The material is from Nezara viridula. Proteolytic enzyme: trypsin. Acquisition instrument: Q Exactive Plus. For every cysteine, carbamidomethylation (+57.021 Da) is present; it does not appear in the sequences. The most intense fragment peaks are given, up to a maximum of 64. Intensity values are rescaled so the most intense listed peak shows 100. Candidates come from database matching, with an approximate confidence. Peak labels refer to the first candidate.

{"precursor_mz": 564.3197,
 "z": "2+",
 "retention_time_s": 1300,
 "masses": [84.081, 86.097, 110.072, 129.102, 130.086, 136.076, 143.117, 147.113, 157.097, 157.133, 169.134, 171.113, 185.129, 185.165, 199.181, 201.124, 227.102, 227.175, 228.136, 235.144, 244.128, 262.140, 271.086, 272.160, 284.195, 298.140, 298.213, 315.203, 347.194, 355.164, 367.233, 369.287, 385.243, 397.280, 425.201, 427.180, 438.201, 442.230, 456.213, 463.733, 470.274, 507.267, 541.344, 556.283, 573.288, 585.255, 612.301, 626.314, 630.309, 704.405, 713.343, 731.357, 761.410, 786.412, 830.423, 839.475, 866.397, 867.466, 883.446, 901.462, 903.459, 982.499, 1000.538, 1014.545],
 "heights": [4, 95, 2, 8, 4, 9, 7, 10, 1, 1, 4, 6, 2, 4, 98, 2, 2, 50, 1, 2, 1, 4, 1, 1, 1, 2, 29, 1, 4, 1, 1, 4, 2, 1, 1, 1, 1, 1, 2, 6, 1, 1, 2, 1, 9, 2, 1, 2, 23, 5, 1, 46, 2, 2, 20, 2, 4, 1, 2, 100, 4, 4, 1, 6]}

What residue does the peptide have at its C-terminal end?
K, lysine.

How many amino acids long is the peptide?
It has 11 residues.

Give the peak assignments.
imm(K-17) = 84.081, imm(L/I) = 86.097, y1-18 = 129.102, y1-17 = 130.086, AV-28 internal = 143.117, y1 = 147.113, IA-28 internal = 157.133, AV internal = 171.113, IA internal = 185.129, a2 = 199.181, VT internal = 201.124, PE internal = 227.102, b2 = 227.175, AVT internal = 272.160, IAV internal = 284.195, PEA internal = 298.140, b3 = 298.213, y3 = 347.194, GPEA internal = 355.164, a4 = 369.287, IAVT internal = 385.243, b4 = 397.280, PEAE internal = 427.180, y9-18^2+ = 442.230, y5 = 573.288, y6-18 = 612.301, y6 = 630.309, y7-18 = 713.343, y7 = 731.357, y8 = 830.423, y9-18 = 883.446, y9 = 901.462, y10 = 1014.545

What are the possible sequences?
IIAVTGPEAEK
Certainty: 99%

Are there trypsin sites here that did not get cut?
No missed cleavages.

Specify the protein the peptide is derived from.
Alanine--tRNA ligase (NEZAVI_LOCUS494, A0A9P0DY89), residues 752 to 762.

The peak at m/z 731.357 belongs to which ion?
It is y7 at m/z 731.357: the last 7 residues (TGPEAEK), charge 1+.

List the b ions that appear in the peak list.
b2, b3 and b4.